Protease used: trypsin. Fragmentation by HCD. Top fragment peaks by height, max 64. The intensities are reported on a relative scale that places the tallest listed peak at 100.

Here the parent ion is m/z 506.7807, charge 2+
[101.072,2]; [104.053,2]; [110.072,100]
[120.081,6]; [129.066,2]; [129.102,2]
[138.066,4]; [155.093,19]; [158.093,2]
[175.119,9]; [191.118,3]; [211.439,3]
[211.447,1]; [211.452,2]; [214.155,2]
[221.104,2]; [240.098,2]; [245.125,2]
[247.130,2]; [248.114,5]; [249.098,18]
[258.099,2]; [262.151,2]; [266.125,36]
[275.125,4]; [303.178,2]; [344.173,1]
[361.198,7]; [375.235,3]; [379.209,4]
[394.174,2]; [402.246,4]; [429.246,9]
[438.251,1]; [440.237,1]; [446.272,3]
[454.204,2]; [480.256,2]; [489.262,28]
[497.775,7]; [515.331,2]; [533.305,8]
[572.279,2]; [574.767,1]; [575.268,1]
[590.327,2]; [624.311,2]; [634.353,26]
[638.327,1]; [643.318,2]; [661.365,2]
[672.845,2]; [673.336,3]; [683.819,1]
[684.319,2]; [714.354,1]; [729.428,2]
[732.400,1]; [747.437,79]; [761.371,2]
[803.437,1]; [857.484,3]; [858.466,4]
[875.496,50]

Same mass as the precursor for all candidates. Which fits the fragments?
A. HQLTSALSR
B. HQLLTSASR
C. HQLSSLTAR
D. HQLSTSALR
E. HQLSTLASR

Candidate A. How many b and y ions match? 13 for A, 8 for B, 7 for C, 8 for D and 9 for E.

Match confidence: high, 99%
Peak labels: 101.072 is Imm-Q, 110.072 is Imm-H, 158.093 is y1-NH3, 175.119 is y1, 245.125 is y2-NH3, 248.114 is b2-H2O, 249.098 is b2-NH3, 262.151 is y2, 266.125 is b2, 361.198 is b3-H2O, 375.235 is y3, 379.209 is b3, 429.246 is y4-NH3, 438.251 is y8++, 446.272 is y4, 480.256 is b4, 497.775 is prec-H2O++, 533.305 is y5, 634.353 is y6, 638.327 is b6, 729.428 is y7-H2O, 747.437 is y7, 857.484 is y8-H2O, 858.466 is y8-NH3, 875.496 is y8